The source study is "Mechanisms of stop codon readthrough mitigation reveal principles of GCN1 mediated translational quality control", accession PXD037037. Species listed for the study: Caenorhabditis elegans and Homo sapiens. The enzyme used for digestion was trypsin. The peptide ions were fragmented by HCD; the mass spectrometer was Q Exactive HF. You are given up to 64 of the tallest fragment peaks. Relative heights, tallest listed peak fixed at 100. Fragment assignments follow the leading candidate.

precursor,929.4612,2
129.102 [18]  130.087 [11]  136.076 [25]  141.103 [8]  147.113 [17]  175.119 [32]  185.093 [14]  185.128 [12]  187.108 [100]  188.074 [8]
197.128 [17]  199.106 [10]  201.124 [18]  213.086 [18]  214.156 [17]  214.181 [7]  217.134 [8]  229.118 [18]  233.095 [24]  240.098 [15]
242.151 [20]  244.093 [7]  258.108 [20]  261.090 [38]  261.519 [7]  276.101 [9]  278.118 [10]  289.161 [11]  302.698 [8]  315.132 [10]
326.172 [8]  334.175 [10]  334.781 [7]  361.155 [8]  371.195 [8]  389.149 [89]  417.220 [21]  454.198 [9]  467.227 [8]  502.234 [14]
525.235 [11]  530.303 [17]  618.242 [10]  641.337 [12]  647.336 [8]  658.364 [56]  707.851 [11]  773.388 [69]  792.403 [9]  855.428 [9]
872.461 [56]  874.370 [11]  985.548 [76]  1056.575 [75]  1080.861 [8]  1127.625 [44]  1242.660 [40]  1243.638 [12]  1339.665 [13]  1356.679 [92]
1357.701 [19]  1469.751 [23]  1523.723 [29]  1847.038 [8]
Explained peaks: 175.119 is y1 +R, 289.161 is y2 +N, 417.220 is y3 +Q, 530.303 is y4 +L, 658.364 is y5 +Q, 773.388 is y6 +D, 872.461 is y7 +V, 985.548 is y8 +L, 1056.575 is y9 +A, 1127.625 is y10 +A, 1242.660 is y11 +D, 1356.679 is y12 +N, 1469.751 is y13 +I, 261.090 is b2 +ME, 389.149 is b3 +Q, 502.234 is b4 +I, 641.337 is y5-NH3, 855.428 is y7-NH3, 1339.665 is y12-NH3, 233.095 is a2, 361.155 is a3, 185.128 is internal AL, 214.156 is internal QI-CO, 240.098 is internal EQ-H2O, 242.151 is internal QI, 244.093 is internal DQ, 258.108 is internal EQ, 371.195 is internal EQI
Assignment: MEQINDAALVDQLQNR [99%]
Modified residues: none
Formula: C76H128N24O28S
Calculated mass: 1856.9051 Da
Precursor error: +1.5 ppm
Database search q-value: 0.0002
From protein: Prion-like-(Q/N-rich)-domain-bearing protein (pqn-70, Q7JLH5)
Location: 173-188
Taxon: Caenorhabditis elegans
Neutral mass: 1856.908 Da
Residues whose order the peaks leave open: M1-E2